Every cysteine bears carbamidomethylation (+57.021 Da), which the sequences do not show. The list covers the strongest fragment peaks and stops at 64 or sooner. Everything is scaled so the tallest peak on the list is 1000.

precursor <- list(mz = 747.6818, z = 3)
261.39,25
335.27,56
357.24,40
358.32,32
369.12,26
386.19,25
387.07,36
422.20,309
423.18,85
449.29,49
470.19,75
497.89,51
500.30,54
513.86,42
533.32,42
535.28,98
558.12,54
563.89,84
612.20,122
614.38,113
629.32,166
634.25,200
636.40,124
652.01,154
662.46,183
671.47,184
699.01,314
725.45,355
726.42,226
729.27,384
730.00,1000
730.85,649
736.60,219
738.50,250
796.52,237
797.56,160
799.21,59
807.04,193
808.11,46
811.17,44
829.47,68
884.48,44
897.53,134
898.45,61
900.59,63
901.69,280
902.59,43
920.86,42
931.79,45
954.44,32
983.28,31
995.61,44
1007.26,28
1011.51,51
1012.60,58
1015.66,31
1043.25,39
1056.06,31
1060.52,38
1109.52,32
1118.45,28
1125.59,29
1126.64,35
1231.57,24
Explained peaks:
- 335.27: y(3)
- 422.20: y(4)
- 535.28: y(5)
- 636.40: y(6)
- 796.52: y(7)
- 897.53: y(8)
- 449.29: y(8)^2
- 1126.64: y(10)
- 563.89: y(10)^2
- 614.38: y(11)^2
- 671.47: y(12)^2
- 807.04: y(15)^2
- 386.19: b(4)
- 500.30: b(5)
- 629.32: b(6)
- 829.47: b(8)
- 900.59: b(9)
- 662.46: y(12)-H2O^2
- 369.12: b(4)-NH3
- 612.20: b(6)-NH3
- 725.45: b(7)-NH3
- 901.69: b(17)-H2O^2
- 423.18: y(4) M+1
- 898.45: y(8) M+1
Shortlist:
- ISNANEISANTNN(+0.98)TCTISTSK (prob. 50%)
- ISNANEISANTN(+0.98)NTCTISTSK (prob. 45%)
Source protein: SWI/SNF global transcription activator complex subunit SWP82 (SWP82, P43554)
Taxon: Saccharomyces cerevisiae
Precursor neutral mass: 2240.024 Da

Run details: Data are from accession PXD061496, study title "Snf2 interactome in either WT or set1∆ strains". Species: Saccharomyces cerevisiae. The study asks whether the histone H3K4 methyltransferase complex SET1C/COMPASS interacts with and methylates the SWI/SNF remodeler subunit Snf2 in vivo. GFP-tagged Snf2 was affinity-purified with GFP nanobodies from wild-type and set1 deletion yeast strains (three biological replicates each, plus untagged controls), and co-purifying proteins and modifications were identified by LC-MS/MS. The sample: material: Snf2-GFP affinity purification; extract: GFP nanobody pull-down, in-gel trypsin digest. Proteins were subjected to digestion with trypsin. Instrument used: Orbitrap Fusion. Fragment masses are of low resolution, good to about 0.5 m/z.